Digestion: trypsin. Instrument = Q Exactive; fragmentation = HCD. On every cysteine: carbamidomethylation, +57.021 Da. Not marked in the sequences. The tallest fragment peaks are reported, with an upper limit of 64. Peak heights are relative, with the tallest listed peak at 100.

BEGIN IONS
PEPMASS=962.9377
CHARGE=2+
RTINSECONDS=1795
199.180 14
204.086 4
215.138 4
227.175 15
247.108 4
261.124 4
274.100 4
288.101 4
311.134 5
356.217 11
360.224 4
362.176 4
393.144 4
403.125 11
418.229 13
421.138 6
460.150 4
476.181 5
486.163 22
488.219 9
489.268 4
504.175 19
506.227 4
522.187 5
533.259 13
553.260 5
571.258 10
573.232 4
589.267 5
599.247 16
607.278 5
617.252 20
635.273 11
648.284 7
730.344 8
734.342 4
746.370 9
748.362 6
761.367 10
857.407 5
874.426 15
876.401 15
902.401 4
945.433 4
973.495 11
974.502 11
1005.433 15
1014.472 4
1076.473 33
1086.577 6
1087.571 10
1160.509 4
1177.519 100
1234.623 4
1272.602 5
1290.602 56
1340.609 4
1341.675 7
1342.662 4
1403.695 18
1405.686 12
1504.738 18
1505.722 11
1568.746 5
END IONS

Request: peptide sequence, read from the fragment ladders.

Neutral mass 1923.861 Da (precursor m/z 962.9377, 2+).

The y ions, taken from the C-terminus, build up from water plus a proton (19.018):
y? 418.229: +399.211 = residues left unassigned
y? 533.259: +115.030 = D
y? 648.284: +115.025 = D
y? 761.367: +113.083 = L/I
y? 876.401: +115.034 = D
y? 1005.433: +129.032 = E
y? 1076.473: +71.040 = A
y? 1177.519: +101.046 = T
y? 1290.602: +113.083 = L/I
y? 1403.695: +113.093 = L/I
y? 1504.738: +101.043 = T
End of the y ladder to MH+: 420.13 = residues left unassigned

b series, N-terminal residue first, counted from a proton (1.007):
b? 274.100: +273.093 = a gap, perhaps S + W
b? 421.138: +147.038 = M(+15.99)
b? 522.187: +101.049 = T
b? 635.273: +113.086 = L/I
b? 748.362: +113.089 = L/I

These steps get as far as [273.093]M(+15.99)TLLTAEDLDD[399.211], leaving the gaps open. Any L could be I.

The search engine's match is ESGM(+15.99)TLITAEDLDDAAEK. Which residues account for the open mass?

ESG weighs 273.096, for the gap of 273.093.
AAEK weighs 399.212, for the gap of 399.211.
The whole peptide comes to 1923.862 Da, against 1923.861 measured.

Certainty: almost certain, 99%
Peak labels:
418.23: y4
533.26: y5 +D
648.28: y6 +D
761.37: y7 +L
876.40: y8 +D
1005.43: y9 +E
1076.47: y10 +A
1177.52: y11 +T
589.27: y11^2+
1290.60: y12 +I
1403.70: y13 +L
1504.74: y14 +T
274.10: b3 +ESG
421.14: b4 +M(+15.99)
522.19: b5 +T
635.27: b6 +L
748.36: b7 +I
1160.51: y11-NH3
1272.60: y12-H2O
403.13: b4-H2O
504.18: b5-H2O
617.25: b6-H2O
730.34: b7-H2O
393.14: a4
607.28: a6
215.14: internal-TL
362.18: internal-M(+15.99)TL
Likely also present: LLEYGNM(+15.99)LVQEQENVK (2+, m/z 961.98): b2 227.18, b3 356.22, y3 360.22, y4 489.27, y6 746.37, y7 874.43, y8 973.50, y9 1086.58